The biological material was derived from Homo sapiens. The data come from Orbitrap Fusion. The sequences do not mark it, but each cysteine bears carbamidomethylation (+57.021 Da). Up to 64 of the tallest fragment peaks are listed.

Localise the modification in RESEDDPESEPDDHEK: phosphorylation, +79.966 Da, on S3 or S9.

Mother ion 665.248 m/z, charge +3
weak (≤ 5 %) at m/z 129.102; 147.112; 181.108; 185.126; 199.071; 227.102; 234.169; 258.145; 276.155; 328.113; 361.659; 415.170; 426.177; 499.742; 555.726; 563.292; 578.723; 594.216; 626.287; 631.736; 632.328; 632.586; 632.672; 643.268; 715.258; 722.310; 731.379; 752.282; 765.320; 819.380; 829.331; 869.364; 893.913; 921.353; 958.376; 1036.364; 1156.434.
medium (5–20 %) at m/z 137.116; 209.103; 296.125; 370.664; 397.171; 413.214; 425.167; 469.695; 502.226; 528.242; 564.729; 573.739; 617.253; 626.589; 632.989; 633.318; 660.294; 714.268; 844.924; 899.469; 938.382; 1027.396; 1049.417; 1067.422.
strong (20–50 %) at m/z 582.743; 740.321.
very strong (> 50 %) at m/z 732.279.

b4 at 502.226, b5 at 617.253 and b6 at 732.279 can be explained by S9 but not by S3. The site is S9: RESEDDPES(+79.97)EPDDHEK.

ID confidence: 99%
Peak assignments: 129.102 = y1-H2O; 147.112 = y1; 227.102 = internal PE; 258.145 = y2-H2O; 276.155 = y2; 328.113 = internal DDP; 361.659 = y6-H2O(2+); 370.664 = y6(2+); 413.214 = y3; 415.170 = b7(2+); 426.177 = y7-H2O(2+); 469.695 = y8-H3PO4(2+); 502.226 = b4; 528.242 = y4; 578.723 = b10-H3PO4(2+); 582.743 = y10-H3PO4(2+); 594.216 = internal PDDHE; 617.253 = b5; 631.736 = y10(2+); 632.586 = precursor-H3PO4(3+); 643.268 = y5; 714.268 = b6-H2O; 715.258 = b6-NH3; 722.310 = y6-H2O; 732.279 = b6; 740.321 = y6; 829.331 = b7; 869.364 = y7; 938.382 = y8-H3PO4; 958.376 = b8; 1027.396 = b9-H3PO4; 1036.364 = y8; 1067.422 = y9-H3PO4; 1156.434 = b10-H3PO4